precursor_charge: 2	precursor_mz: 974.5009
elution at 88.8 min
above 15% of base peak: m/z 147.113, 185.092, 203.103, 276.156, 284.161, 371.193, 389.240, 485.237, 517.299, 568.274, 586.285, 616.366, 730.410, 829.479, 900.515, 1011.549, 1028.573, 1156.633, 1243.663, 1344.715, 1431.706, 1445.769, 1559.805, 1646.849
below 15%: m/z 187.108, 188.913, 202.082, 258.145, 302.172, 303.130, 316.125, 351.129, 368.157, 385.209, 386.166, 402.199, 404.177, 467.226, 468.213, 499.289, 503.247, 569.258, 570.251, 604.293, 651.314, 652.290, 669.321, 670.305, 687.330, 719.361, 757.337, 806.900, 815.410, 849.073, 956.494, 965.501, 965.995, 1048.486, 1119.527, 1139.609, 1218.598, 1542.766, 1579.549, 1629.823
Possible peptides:
1. TTVSNTTSQQAVNVQIEK (confidence 0.99)
Chemical formula: C80H138N24O32 | Intensity explained: 86% | Bond coverage: 16 of 17 | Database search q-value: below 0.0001 | Precursor neutral mass: 1946.987 Da
Marked peaks:
1243.663  y11
730.410  y6
517.299  y4
900.515  y8
1344.715  y12
829.479  y7
276.156  y2
284.161  b3-H2O
1028.573  y9
389.240  y3
1445.769  y13
185.092  b2-H2O
616.366  y5
1156.633  y10
1559.805  y14
203.103  b2
1646.849  y15
147.113  y1
1011.549  y9-NH3
371.193  b4-H2O
1431.706  b14
586.285  b6-H2O
485.237  b5-H2O
1119.527  b11
965.995  precursor-NH3^2+
604.293  b6
258.145  y2-H2O
302.172  b3
503.247  b5
1629.823  y15-NH3
815.410  y15-NH3^2+
499.289  y4-H2O
687.330  b7-H2O
303.130  int SNT
965.501  precursor-H2O^2+
1139.609  y10-NH3
1048.486  b10
1218.598  b12
187.108  int VS
404.177  int SNTT
402.199  int TVSN
202.082  int SN

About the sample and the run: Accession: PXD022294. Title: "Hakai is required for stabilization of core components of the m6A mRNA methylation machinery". Material from Drosophila melanogaster was analysed. Conditions of this sample: strain: S2R+; material: cells; genotype: control knockdown (lacZ dsRNA). The proteins were cleaved with trypsin. MS2 spectra: HCD, acquired on Q Exactive Plus.